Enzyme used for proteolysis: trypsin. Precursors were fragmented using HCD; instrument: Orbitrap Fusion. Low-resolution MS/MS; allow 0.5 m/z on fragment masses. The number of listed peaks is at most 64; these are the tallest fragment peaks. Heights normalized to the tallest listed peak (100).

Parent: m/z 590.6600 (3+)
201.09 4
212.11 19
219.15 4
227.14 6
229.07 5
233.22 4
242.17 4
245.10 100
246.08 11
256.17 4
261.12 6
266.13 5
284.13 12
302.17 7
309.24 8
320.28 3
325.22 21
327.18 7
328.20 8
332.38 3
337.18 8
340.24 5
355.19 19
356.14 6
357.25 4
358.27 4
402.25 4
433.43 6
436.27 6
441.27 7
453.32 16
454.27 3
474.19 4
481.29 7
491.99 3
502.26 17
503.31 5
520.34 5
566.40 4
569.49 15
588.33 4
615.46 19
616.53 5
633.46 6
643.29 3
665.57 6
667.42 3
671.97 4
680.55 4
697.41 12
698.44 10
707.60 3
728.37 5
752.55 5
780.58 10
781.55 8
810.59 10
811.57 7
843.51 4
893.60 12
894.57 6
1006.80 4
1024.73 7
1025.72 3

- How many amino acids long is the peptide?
  16 amino acid residues.

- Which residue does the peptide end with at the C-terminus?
  Residue: glutamate (E).

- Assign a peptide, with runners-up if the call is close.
  EATAFLLDVLKPNLPE
Conf.: firm

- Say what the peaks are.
  b2 at 201.09, y2-H2O at 227.14, y2 at 245.10, b3-H2O at 284.13, b3 at 302.17, b4-H2O at 355.19, b4-H2O isotope at 356.14, y3 at 358.27, b5-H2O at 502.26, b5-H2O isotope at 503.31, b5 at 520.34, y5 or y10++ at 569.49, b6-H2O at 615.46, b6-H2O isotope at 616.53, b6 at 633.46, y6 at 697.41, y7 at 810.59, y9 at 1024.73, y9 isotope at 1025.72

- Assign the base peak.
  The identity of the m/z 245.10 peak is y2: the last 2 residues (PE), charge 1+.